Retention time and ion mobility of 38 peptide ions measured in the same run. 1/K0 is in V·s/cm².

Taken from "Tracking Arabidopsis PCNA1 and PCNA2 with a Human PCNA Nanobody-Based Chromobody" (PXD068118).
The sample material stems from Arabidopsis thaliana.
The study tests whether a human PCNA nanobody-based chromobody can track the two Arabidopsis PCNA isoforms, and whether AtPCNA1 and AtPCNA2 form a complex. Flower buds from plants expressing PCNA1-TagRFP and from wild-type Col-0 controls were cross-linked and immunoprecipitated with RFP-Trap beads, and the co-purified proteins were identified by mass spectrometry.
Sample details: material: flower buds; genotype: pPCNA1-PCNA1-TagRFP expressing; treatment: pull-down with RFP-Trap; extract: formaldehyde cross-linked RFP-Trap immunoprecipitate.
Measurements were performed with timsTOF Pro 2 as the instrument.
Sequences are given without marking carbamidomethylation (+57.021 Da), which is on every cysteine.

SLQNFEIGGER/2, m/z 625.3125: 35.6 min, 1/K0 0.904
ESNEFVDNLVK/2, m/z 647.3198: 43.3 min, 1/K0 0.946
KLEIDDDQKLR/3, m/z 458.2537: 17.4 min, 1/K0 0.792
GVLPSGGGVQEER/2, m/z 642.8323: 21.1 min, 1/K0 0.926
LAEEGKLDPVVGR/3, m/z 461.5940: 24.7 min, 1/K0 0.789
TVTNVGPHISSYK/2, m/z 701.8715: 19.7 min, 1/K0 0.983
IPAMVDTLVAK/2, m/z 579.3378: 50.5 min, 1/K0 0.918
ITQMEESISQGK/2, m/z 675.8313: 18.7 min, 1/K0 0.938
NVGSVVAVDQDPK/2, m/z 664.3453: 22.4 min, 1/K0 0.972
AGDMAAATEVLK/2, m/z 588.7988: 33.6 min, 1/K0 0.875
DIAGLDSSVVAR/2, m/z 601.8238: 38.3 min, 1/K0 0.916
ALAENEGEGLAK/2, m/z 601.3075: 15.8 min, 1/K0 0.914
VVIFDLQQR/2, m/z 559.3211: 50.0 min, 1/K0 0.880
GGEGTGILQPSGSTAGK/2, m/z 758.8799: 20.9 min, 1/K0 1.007
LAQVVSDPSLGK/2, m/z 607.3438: 28.1 min, 1/K0 0.923
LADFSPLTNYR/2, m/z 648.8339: 48.5 min, 1/K0 0.943
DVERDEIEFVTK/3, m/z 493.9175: 34.8 min, 1/K0 0.771
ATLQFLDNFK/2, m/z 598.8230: 62.3 min, 1/K0 0.920
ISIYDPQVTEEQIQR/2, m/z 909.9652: 46.0 min, 1/K0 1.104
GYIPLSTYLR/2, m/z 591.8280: 58.8 min, 1/K0 0.932
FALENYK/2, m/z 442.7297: 27.3 min, 1/K0 0.793
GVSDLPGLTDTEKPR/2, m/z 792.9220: 32.3 min, 1/K0 1.082
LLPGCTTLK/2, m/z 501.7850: 27.3 min, 1/K0 0.837
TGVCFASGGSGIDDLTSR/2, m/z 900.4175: 45.0 min, 1/K0 1.098
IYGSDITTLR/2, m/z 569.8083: 33.2 min, 1/K0 0.899
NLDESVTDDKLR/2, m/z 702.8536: 20.4 min, 1/K0 1.003
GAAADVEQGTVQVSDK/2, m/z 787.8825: 18.6 min, 1/K0 1.009
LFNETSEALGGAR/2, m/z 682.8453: 32.8 min, 1/K0 0.962
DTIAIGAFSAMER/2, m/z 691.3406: 58.7 min, 1/K0 0.977
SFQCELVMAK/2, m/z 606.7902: 37.4 min, 1/K0 0.922
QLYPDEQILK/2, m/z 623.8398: 40.4 min, 1/K0 0.938
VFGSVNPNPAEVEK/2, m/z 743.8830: 31.5 min, 1/K0 1.010
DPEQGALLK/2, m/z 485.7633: 21.5 min, 1/K0 0.818
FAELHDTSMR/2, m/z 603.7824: 18.9 min, 1/K0 0.929
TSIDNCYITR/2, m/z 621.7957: 21.8 min, 1/K0 0.913
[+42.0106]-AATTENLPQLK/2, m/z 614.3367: 40.6 min, 1/K0 0.935
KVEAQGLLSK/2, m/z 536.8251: 18.4 min, 1/K0 0.870
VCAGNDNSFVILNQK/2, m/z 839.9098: 41.5 min, 1/K0 1.069